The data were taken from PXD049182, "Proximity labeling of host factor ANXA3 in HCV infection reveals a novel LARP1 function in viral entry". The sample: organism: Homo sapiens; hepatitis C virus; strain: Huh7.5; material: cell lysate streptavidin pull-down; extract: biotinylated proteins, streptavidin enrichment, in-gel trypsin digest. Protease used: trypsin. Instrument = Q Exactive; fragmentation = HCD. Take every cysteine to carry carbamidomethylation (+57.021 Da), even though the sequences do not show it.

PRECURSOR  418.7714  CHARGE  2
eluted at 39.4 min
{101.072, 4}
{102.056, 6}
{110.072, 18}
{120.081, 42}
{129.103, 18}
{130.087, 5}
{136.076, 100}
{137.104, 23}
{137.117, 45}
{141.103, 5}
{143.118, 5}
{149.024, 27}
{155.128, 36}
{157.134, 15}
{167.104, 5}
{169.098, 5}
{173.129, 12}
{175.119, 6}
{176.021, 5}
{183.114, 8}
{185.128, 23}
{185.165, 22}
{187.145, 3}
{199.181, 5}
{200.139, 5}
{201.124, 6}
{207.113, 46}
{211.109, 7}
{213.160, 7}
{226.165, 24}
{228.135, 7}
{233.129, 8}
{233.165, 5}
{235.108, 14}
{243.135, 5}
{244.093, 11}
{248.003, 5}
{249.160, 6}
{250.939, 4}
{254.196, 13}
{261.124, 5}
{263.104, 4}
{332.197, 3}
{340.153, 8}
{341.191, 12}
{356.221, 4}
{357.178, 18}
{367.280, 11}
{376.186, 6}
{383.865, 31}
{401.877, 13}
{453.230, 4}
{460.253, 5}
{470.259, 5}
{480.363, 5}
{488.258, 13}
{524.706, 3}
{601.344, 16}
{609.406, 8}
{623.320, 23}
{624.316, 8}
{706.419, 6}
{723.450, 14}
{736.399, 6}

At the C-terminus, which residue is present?
K, that is, lysine.

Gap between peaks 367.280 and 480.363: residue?
The distance between the peaks is 113.083, which fits the residue mass of leucine or isoleucine (L/I), 113.084.

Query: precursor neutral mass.
835.528 Da, the result of (m/z minus 1.00728) times 2.

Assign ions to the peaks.
y1 +K(+8.01) 155.128; y2 +V 254.196; y3 +L 367.280; y4 +L 480.363; y5 +E 609.406; y6 +N 723.450; b2 +LN 228.135; b3 +E 357.178; b4 +L 470.259; y1-H2O 137.117; y6-NH3 706.419; b2-NH3 211.109; b3-NH3 340.153; b4-NH3 453.230; a2 200.139; imm. E 102.056

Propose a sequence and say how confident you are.
LNELLVK(+8.01) (99%)

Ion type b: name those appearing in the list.
b2, b3 and b4.

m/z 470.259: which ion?
The ion observed at m/z 470.259 is b4. It represents the first 4 residues (LNEL), charge 1+.